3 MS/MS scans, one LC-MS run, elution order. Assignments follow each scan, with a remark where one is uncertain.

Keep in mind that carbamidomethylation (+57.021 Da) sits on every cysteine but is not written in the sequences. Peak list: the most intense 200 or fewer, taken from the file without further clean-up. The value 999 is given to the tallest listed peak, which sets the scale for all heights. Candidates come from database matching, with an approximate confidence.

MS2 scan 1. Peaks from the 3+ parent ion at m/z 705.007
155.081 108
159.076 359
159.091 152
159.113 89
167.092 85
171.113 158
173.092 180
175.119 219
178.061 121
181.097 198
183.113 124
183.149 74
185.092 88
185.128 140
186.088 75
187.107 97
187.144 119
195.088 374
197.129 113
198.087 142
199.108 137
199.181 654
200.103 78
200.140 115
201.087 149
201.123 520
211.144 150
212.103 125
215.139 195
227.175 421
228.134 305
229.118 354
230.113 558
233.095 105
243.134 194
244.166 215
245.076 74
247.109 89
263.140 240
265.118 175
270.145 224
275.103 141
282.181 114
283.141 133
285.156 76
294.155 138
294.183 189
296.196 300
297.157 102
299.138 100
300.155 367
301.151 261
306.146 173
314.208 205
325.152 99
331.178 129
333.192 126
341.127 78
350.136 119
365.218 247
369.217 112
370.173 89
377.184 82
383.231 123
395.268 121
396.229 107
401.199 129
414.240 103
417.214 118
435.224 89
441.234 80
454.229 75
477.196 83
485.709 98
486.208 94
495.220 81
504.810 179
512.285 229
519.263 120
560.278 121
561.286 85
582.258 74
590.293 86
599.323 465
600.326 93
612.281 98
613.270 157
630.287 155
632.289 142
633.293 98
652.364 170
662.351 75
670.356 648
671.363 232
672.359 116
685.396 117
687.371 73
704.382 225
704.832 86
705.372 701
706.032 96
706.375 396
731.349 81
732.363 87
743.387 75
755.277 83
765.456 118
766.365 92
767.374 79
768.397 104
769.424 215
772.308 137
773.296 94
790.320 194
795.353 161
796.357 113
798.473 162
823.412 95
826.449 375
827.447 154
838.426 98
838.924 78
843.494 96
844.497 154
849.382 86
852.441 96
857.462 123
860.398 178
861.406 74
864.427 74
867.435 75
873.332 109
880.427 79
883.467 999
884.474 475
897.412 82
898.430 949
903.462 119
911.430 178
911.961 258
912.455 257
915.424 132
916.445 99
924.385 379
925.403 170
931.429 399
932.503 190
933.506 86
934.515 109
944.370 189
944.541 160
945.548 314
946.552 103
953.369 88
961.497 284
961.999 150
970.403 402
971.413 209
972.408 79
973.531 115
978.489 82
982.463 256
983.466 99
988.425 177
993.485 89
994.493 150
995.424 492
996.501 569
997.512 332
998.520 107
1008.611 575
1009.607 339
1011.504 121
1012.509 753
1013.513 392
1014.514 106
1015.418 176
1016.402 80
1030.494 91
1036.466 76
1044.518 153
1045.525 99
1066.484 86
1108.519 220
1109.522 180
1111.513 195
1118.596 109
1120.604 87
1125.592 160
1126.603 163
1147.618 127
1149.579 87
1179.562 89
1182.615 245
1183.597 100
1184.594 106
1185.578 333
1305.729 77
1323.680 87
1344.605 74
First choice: no confident match

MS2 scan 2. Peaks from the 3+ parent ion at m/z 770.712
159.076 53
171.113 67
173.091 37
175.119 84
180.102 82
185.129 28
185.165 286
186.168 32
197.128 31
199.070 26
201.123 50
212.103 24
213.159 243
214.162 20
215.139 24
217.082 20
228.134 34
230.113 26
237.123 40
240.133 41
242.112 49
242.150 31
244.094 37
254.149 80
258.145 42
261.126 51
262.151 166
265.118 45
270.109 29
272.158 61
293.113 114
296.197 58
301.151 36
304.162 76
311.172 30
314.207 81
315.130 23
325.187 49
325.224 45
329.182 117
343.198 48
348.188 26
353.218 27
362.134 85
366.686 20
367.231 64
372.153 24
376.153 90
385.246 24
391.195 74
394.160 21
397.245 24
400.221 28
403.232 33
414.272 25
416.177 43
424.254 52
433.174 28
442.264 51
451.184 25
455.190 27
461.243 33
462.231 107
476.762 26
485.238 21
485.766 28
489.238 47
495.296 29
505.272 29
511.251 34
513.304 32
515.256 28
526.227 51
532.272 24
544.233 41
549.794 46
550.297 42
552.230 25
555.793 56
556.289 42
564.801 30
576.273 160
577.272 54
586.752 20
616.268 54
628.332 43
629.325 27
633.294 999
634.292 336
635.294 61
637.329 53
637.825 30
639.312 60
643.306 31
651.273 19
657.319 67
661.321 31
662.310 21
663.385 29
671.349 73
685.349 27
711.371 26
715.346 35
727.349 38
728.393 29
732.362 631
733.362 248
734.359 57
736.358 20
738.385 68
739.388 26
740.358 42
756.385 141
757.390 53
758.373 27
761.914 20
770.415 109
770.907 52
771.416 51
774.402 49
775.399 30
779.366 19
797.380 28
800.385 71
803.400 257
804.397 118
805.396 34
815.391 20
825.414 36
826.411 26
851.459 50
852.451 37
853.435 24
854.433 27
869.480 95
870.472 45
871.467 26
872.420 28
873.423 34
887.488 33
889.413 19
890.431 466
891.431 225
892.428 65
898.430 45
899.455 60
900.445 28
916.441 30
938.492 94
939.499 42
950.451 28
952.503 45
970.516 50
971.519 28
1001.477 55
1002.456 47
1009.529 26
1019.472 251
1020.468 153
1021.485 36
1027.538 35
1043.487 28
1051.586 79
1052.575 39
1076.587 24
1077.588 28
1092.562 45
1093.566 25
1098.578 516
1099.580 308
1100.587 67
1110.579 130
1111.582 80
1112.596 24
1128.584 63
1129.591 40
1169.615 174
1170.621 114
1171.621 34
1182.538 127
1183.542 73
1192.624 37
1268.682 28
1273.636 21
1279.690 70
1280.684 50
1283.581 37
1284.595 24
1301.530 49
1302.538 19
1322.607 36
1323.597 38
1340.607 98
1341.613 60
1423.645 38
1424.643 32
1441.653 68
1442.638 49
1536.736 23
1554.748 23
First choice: no reliable match

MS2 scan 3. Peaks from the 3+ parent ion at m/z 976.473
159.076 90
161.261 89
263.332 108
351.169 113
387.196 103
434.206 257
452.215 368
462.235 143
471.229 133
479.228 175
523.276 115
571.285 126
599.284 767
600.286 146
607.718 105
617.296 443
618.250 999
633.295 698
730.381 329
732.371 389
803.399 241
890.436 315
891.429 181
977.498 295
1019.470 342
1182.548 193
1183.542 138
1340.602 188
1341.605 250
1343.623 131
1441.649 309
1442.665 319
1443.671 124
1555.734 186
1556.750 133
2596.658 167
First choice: unidentified

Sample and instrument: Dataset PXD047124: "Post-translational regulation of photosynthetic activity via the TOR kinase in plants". This one is from Nicotiana benthamiana. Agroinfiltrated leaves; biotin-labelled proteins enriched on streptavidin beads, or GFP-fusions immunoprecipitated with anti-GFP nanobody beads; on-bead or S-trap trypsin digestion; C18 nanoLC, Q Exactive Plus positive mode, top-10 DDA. Recorded for this sample: material: leaf; treatment: biotin labelling; time: 30 min; extract: streptavidin enrichment of biotinylated proteins. The digest was prepared with trypsin. Fragmentation: HCD.